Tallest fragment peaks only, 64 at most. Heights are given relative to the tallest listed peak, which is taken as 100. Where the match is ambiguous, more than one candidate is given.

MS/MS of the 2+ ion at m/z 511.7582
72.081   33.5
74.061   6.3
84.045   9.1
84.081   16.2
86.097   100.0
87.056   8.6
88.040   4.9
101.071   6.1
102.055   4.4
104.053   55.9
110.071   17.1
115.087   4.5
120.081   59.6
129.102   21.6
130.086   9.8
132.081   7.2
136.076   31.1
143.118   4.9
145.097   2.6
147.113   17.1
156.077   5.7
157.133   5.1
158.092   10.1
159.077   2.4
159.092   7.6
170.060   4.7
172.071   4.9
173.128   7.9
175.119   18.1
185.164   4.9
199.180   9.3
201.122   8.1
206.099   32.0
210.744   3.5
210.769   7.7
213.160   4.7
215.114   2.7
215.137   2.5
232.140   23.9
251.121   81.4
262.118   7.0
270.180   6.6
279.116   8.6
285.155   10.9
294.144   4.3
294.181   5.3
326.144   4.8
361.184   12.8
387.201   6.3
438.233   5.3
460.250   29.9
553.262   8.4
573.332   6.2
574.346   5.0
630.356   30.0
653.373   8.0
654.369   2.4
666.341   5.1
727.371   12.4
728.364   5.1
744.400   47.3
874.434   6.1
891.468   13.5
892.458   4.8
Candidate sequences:
- MFNGLVEGR	0.99
Mods: none; Elemental formula: C44H71N13O13S; Monoisotopic mass: 1021.5015 Da; Precursor mass error: +0.3 ppm; Measured neutral mass: 1021.502 Da; Residues whose order the peaks leave open: none
Peak annotations:
- 72.08: immonium V
- 84.05: immonium E-H2O
- 86.10: immonium L/I
- 87.06: immonium N
- 102.06: immonium E
- 104.05: immonium M
- 120.08: immonium F
- 158.09: y1-NH3
- 172.07: int NG
- 175.12: y1
- 185.16: int LV-CO
- 213.16: int LV
- 215.11: y2-NH3
- 232.14: y2
- 251.12: a2
- 262.12: int FN
- 270.18: int GLV
- 279.12: b2
- 285.16: int NGL
- 361.18: y3
- 460.25: y4
- 573.33: y5
- 630.36: y6
- 727.37: y7-NH3
- 728.36: y7-NH3 13C
- 744.40: y7
- 874.43: y8-NH3
- 891.47: y8
- 892.46: y8 13C

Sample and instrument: Recorded for this sample: organism: human gut metagenome; material: feces. The digestion used trypsin. Source instrument: Q Exactive HF.